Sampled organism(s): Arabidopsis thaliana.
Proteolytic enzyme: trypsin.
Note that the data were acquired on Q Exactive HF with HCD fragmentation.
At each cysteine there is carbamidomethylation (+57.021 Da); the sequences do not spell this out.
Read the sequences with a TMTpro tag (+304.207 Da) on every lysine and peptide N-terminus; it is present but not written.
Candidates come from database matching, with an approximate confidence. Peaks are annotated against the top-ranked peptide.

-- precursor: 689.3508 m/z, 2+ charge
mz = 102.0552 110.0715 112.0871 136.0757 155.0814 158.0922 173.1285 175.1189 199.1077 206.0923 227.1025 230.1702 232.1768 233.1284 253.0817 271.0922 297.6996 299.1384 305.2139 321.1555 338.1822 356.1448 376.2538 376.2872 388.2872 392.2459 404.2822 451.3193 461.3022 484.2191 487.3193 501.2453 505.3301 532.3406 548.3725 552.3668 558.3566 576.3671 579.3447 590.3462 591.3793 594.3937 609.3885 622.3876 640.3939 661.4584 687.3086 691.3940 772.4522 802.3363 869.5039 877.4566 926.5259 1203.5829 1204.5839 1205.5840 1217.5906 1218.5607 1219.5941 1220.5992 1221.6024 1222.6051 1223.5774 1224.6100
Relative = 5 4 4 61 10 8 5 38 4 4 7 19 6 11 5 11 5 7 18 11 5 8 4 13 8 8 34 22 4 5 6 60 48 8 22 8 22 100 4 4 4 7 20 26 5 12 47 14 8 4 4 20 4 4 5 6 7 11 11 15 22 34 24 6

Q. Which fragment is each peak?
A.
175.1189,y1
338.1822,y2
501.2453,y3
687.3086,y5
802.3363,y6
392.2459,b1
505.3301,b2
576.3671,b3
691.3940,b4
877.4566,b6
1203.5829,b8
158.0922,y1-NH3
321.1555,y2-NH3
484.2191,y3-NH3
487.3193,b2-H2O
558.3566,b3-H2O
548.3725,a3
112.0871,imm. R-NH3
136.0757,imm. Y
305.2139,tag ion
1204.5839,b8 isotope
1205.5840,b8 2nd isotope

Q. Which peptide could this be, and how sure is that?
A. SLADADYYR
Probability: 99%